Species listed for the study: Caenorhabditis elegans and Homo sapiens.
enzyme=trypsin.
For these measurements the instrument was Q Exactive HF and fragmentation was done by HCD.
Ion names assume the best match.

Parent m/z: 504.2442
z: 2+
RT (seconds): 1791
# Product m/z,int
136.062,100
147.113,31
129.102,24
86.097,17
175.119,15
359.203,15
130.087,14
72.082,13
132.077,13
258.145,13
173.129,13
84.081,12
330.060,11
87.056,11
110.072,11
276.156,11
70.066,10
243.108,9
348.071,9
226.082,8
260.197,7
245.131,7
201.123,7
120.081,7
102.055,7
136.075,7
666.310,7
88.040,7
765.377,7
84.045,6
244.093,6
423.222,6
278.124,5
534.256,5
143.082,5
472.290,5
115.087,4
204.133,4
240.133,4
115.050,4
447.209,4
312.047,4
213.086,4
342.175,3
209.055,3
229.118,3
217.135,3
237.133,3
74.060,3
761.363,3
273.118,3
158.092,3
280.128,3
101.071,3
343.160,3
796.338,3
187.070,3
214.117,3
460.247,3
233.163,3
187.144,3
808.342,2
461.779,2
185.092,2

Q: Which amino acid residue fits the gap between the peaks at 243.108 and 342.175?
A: The residue mass of valine (V) is 99.068, which matches the gap of 99.067.

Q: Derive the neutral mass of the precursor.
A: From (m/z − 1.00728) × 2 we get 1006.474 Da.

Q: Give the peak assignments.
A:
147.113: y1 +K
276.156: y2 +E
423.222: y3 +F
666.310: y5 +NE
765.377: y6 +V
243.108: b2 +NQ
342.175: b3 +V
129.102: y1-18
130.087: y1-17
258.145: y2-18
534.256: y4-18
226.082: b2-17
87.056: a1
343.160: internal VNE
72.082: imm V
84.045: imm E-18
84.081: imm K-17
101.071: imm Q
102.055: imm E
120.081: imm F

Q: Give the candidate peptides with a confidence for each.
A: NQVNEFEK (99%)

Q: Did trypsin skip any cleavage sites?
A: No missed cleavages.

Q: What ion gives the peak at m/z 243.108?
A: Peak m/z 243.108 -> b2: the first 2 residues (NQ), charge 1+.